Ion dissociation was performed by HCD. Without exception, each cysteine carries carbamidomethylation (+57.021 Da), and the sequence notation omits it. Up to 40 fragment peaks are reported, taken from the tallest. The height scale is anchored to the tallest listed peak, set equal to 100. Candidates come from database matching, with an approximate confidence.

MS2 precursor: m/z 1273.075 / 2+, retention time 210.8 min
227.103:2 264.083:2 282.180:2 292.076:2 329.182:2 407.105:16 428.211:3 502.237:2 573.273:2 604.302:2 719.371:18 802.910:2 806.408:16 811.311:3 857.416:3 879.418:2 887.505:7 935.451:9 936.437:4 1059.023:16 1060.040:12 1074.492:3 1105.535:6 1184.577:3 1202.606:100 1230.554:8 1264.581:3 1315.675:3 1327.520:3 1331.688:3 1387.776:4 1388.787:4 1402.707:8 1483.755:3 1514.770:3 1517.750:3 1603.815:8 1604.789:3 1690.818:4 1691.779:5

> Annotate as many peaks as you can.
719.37 = y6 | 806.41 = y7 +S | 935.45 = y8 +E | 1105.54 = y10 +GI | 1202.61 = y11 +P | 1315.68 = y12 +I | 1402.71 = y13 +S | 1603.82 = y15 +SN | 292.08 = b2 +CM | 407.11 = b3 +D | 811.31 = b7 | 329.18 = y3-NH3 | 604.30 = y5-H2O | 1184.58 = y11-H2O | 264.08 = a2 | 1264.58 = parent-NH3^2+

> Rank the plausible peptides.
CMDVGFTMSNSIPGIESPFEQAK, probability 0.99

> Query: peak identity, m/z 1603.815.
Ion y15 is the peak at m/z 1603.815: the last 15 residues (SNSIPGIESPFEQAK), charge 1+.

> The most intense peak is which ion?
The signal at m/z 1202.606 is annotated y11: the last 11 residues (PGIESPFEQAK), charge 1+.

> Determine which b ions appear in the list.
b2, b3 and b7.